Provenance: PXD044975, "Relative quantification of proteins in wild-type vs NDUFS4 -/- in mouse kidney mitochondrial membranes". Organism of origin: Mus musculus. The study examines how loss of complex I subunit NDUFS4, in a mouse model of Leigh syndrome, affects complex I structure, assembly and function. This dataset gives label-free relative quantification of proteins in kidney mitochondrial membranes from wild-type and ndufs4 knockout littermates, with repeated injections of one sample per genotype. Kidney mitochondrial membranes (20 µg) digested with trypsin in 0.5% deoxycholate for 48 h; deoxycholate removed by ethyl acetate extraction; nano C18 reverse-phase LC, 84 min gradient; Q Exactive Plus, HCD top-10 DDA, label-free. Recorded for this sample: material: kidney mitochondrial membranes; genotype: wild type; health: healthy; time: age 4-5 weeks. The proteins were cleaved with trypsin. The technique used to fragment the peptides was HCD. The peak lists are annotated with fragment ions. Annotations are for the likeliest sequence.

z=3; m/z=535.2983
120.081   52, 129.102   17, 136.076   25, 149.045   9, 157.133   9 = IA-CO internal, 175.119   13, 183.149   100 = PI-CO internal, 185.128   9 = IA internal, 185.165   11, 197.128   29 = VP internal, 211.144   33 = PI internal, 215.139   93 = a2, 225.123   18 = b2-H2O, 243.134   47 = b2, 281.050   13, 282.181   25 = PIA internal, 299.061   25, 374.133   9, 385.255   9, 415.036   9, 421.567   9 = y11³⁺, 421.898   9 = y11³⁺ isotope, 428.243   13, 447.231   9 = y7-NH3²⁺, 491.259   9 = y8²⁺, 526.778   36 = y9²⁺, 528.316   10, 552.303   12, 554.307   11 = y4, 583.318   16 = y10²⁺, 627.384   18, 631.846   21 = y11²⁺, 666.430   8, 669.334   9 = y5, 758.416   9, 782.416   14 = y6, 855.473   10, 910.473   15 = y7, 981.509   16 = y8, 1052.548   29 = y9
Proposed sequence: ELVPIAAQLDREHL
Posterior probability: 0.99
Not ruled out: none close
Chemical formula: C71H118N20O22 | Precursor mass error: +0.1 ppm | Backbone bonds with an ion: 9 of 13 | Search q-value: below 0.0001 | From protein: Short-chain specific acyl-CoA dehydrogenase, mitochondrial (Acads, Q07417) | Organism: Mus musculus | Termini: one end was not made by the enzyme | Order taken from the database: E1-L2, R11-L14